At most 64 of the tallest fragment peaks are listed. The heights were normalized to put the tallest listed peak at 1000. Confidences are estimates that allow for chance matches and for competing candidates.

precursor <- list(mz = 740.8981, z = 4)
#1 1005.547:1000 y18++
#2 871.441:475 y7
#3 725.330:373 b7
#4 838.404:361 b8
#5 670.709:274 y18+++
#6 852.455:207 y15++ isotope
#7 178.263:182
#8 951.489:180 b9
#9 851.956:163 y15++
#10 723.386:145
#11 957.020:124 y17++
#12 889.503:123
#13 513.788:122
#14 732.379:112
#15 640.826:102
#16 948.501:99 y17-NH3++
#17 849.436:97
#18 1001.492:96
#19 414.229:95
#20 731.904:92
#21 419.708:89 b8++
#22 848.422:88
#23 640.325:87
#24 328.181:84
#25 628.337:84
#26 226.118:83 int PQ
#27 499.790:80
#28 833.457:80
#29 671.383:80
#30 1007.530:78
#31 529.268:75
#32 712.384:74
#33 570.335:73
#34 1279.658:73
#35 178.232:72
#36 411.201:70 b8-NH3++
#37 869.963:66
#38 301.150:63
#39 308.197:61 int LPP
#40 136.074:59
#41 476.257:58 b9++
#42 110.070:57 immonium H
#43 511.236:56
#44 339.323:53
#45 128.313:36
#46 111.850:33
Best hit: SHSTSPQILPPLPVGISQHLPSQQQQR [possible]

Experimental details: Sample conditions: organism: Saccharomyces cerevisiae. Enzyme: trypsin. Fragmentation method: HCD.